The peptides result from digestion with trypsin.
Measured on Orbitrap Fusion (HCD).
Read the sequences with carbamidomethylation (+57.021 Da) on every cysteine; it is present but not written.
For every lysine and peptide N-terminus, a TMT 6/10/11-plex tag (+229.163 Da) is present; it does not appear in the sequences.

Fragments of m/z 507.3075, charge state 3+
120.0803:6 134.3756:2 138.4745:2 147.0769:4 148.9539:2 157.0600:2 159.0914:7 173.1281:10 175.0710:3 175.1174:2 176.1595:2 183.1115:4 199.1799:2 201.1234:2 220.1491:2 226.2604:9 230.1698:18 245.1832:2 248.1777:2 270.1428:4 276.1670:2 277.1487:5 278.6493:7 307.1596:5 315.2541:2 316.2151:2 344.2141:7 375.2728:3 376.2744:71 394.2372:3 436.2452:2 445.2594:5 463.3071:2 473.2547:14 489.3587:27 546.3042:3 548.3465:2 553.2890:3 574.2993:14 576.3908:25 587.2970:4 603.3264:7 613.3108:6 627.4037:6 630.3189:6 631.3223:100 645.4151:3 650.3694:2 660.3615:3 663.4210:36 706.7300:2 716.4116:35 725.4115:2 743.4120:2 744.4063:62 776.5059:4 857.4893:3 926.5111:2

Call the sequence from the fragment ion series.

With m/z 507.3075 and charge 3+, the precursor has a neutral mass of 1518.901 Da.

y ions read from the C-terminal end; the starting point is water plus a proton (19.018):
y1 376.2744: +357.2566 = K(+229.16)
y2 489.3587: +113.0843 = L/I
y3 576.3908: +87.0321 = S
y4 663.4210: +87.0302 = S
y5 776.5059: +113.0849 = L/I
Remainder from the last y ion to MH+: 743.40 = an unread stretch

b ladder, starting at 1.007 for a proton, read from the N-terminus:
b1 344.2141: +343.2068 = N with the terminal +229.16
b2 473.2547: +129.0406 = E
b3 574.2993: +101.0446 = T
b4 631.3223: +57.0230 = G
b5 744.4063: +113.0840 = L/I
b6 857.4893: +113.0830 = L/I

The matched peptide is NETGLLSSIK, calculated mass 1518.902 Da. These steps cannot tell L from I.

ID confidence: confident, 99%
Labelled peaks: y1 376.27, y2 489.36, y2++ 245.18, y3 576.39, y4 663.42, y5 776.51, b1 344.21, b2 473.25, b3 574.30, b4 631.32, b5 744.41, b6 857.49, y4-H2O 645.42, b4-H2O 613.31, b7-H2O 926.51, a1 316.22, a2 445.26, a3 546.30, a4 603.33, a5 716.41, internal SS-CO 147.08, internal SS-H2O 157.06, internal LS-CO 173.13, internal SS 175.07, internal LS-H2O 183.11, internal LS 201.12, intact tag 230.17